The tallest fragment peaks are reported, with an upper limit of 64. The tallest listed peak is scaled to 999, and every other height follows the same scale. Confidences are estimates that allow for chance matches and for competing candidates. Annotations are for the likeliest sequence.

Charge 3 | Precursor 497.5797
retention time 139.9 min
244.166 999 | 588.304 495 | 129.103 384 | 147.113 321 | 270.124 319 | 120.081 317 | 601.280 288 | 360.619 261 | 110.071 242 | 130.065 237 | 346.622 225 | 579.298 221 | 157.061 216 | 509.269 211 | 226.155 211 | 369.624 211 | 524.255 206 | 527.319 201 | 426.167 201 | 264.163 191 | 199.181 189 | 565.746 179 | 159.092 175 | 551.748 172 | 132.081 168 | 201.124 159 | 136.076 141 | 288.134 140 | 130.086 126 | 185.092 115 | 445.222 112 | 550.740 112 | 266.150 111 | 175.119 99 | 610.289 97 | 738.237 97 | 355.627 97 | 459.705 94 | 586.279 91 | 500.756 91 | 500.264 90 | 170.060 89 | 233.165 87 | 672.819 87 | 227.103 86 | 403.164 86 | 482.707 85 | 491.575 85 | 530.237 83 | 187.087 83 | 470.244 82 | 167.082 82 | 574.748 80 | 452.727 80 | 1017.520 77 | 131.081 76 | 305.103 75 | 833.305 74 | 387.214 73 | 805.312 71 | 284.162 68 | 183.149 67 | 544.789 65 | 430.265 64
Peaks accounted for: y2 at 244.166, y11^2 at 588.304, y1-18 at 129.103, y1 at 147.113, y11-18^2 at 579.298, y9^2 at 509.269, y2-18 at 226.155, y5 at 527.319, y5^2 at 264.163, imm W at 159.092, a2 at 288.134, y1-17 at 130.086, int(PSV-18) at 266.150, b6 at 738.237, y9-17^2 at 500.756, y9-18^2 at 500.264, b3 at 403.164, precursor-18^3 at 491.575, y9 at 1017.520, b7-18 at 833.305, int(PSV) at 284.162, y10^2 at 544.789, y4 at 430.265
Likeliest peptide: EWSAPELLPSVPK, carrying a calcium ion in place of two protons (+37.947 Da) at an undetermined site
Conf.: 0.90
Next best: none found
Species: Caenorhabditis elegans | Neutral mass: 1489.717 Da

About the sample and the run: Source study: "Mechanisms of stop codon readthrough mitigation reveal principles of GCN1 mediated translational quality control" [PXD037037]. The study's record names Caenorhabditis elegans and Homo sapiens. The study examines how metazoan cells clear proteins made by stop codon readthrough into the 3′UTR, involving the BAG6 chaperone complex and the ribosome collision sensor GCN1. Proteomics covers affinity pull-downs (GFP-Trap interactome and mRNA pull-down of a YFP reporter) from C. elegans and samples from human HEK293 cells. Protein digestion was performed with trypsin. Acquired on Q Exactive HF with HCD.